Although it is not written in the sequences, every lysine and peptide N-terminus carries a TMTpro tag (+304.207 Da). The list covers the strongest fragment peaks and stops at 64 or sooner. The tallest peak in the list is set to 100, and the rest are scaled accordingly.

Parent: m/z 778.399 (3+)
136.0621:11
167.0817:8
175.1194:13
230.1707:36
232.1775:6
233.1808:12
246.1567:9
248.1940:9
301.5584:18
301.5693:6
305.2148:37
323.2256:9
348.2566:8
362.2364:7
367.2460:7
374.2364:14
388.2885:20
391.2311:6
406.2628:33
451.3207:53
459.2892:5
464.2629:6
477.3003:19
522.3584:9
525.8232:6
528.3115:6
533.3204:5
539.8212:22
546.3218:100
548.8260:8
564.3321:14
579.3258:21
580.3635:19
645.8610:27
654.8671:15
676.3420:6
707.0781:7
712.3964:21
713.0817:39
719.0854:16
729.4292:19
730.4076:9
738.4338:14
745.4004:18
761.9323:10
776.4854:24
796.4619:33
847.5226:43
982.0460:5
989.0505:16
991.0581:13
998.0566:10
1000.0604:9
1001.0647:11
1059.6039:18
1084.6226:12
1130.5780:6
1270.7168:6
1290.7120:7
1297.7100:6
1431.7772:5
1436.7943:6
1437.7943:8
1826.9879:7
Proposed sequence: TAS(+79.97)PS(+79.97)PLRPDAPVEK
Certainty: secure
Theoretical neutral mass: 2332.1726 Da | Matched intensity: 41% | Bond coverage: 7 of 14 | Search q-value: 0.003 | From protein: Chromodomain-helicase-DNA-binding protein 8 (Chd8, Q09XV5) | Protein positions: 1995-2009 | Taxon: Mus musculus | Observed mass: 2332.175 Da
What each peak is: 451.3207 is y(1)+, 580.3635 is y(2)+, 776.4854 is y(4)+, 847.5226 is y(5)+, 1059.6039 is y(7)+, 406.2628 is b(1)+, 477.3003 is b(2)+, 796.4619 is y(12)-H3PO4++, 459.2892 is b(2)-H2O+, 546.3218 is b(3)-H3PO4+, 367.2460 is internal PLR, 579.3258 is internal PLRPD, 305.2148 is tag ion

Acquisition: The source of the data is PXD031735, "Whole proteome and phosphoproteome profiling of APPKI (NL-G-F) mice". The sample material stems from Mus musculus. Sample details: material: brain. Proteolysis: trypsin. Run on Q Exactive HF, fragmented with HCD.